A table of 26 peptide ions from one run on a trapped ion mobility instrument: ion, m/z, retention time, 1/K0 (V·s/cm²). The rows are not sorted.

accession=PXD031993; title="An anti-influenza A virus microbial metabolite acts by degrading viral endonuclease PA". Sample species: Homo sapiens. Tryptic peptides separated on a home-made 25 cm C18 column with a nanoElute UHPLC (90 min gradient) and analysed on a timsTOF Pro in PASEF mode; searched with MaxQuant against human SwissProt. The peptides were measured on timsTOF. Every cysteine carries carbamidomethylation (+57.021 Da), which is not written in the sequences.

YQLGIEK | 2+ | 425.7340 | 27.9 min | 0.790
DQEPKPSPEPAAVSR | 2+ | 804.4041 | 12.7 min | 1.046
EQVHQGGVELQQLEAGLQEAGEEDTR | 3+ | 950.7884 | 59.6 min | 1.018
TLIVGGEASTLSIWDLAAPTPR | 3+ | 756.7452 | 84.1 min | 1.022
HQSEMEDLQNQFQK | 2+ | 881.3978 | 29.7 min | 1.102
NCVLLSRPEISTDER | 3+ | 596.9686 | 35.1 min | 0.857
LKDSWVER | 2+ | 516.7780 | 16.3 min | 0.862
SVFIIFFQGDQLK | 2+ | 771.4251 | 83.4 min | 1.060
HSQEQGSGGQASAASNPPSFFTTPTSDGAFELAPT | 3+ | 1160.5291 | 72.4 min | 1.179
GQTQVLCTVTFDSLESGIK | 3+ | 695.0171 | 68.9 min | 0.955
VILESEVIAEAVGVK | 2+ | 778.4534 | 71.5 min | 1.135
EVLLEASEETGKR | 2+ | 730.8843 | 22.2 min | 1.019
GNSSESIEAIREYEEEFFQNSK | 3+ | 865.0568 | 72.4 min | 0.955
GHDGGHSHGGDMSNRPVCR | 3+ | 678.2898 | 6.4 min | 0.911
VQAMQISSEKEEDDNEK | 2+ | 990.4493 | 13.7 min | 1.154
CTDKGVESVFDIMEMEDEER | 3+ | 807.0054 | 71.4 min | 0.874
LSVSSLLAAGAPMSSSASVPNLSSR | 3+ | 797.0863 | 75.8 min | 0.968
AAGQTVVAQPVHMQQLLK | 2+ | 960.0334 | 44.3 min | 1.258
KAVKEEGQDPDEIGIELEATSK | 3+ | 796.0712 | 35.5 min | 0.955
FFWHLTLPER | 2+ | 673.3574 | 66.2 min | 0.972
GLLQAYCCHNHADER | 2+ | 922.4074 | 19.1 min | 1.153
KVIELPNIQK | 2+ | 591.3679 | 33.7 min | 0.922
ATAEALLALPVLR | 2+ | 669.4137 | 78.4 min | 0.962
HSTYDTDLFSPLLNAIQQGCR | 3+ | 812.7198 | 80.8 min | 0.947
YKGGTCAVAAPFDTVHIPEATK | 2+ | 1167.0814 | 45.7 min | 1.264
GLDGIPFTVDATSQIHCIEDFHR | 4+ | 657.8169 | 70.2 min | 0.905